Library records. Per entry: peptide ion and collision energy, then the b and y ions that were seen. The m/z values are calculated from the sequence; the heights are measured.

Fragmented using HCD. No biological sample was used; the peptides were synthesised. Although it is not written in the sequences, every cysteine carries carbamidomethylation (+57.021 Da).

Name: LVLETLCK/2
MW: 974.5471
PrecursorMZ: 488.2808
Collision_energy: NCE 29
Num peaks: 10
147.11 10 y1+
213.16 350 b2+
307.14 140 y2+
326.24 20 b3+
382.20 40 y6++
420.23 50 y3+
521.28 180 y4+
650.32 210 y5+
763.40 999 y6+
862.47 120 y7+

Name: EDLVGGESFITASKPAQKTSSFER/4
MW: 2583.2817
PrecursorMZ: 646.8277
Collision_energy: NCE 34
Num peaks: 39
175.12 100 y1+
245.08 649 b2+
304.16 10 y2+
313.15 20 y5++
358.16 320 b3+
427.72 20 y7++
451.23 20 y3+
457.23 20 b4+
513.27 20 y14+++
527.27 20 y9++
538.26 40 y4+
550.97 30 y15+++
571.27 10 b6+
575.80 340 y10++
599.99 20 y16+++
625.29 120 y5+
629.00 40 y17+++
639.84 150 y11++
672.01 10 y18+++
683.36 240 y12++
691.02 10 y19+++
710.03 80 y20+++
718.88 310 y13++
726.34 220 y6+
743.05 20 y21+++
769.40 999 y14++
825.94 509 y15++
854.44 110 y7+
899.48 160 y16++
942.99 160 y17++
982.50 60 y8+
1036.03 20 y19++
1053.53 50 y9+
1064.54 90 y20++
1150.59 639 y10+
1278.68 20 y11+
1365.71 30 y12+
1436.75 20 y13+
1537.80 20 y14+

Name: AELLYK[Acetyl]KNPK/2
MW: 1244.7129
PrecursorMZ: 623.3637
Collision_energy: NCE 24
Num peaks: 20
147.11 20 y1+
201.09 330 b2+
244.17 250 y2+
314.17 519 b3+
358.21 290 y3+
410.24 70 y6++
427.26 140 b4+
466.78 300 y7++
486.30 150 y4+
501.78 10 b8++
523.32 999 y8++
587.85 140 y9++
590.32 50 b5+
656.41 260 y5+
760.42 130 b6+
819.47 719 y6+
888.52 90 b7+
932.56 360 y7+
1002.56 210 b8+
1045.64 190 y8+

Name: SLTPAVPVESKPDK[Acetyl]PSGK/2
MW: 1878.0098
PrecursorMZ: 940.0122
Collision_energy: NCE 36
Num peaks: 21
147.11 20 y1+
201.12 270 b2+
204.13 70 y2+
291.17 50 y3+
302.17 180 b3+
388.22 420 y4+
470.26 110 b5+
557.79 20 y10++
558.32 350 y5+
569.33 20 b6+
655.85 160 y12++
673.35 20 y6+
705.39 30 y13++
770.40 999 y7+
898.50 100 y8+
985.53 200 y9+
1114.57 110 y10+
1213.64 60 y11+
1310.70 699 y12+
1409.76 30 y13+
1577.85 50 y15+

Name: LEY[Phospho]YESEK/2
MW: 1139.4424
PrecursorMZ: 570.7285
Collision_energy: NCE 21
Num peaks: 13
147.11 70 y1+
243.13 529 b2+
276.16 20 y2+
363.19 110 y3+
486.16 130 b3+
492.23 50 y4+
514.19 150 y7++
649.23 40 b4+
655.29 160 y5+
778.27 50 b5+
898.32 999 y6+
994.34 20 b7+
1027.37 320 y7+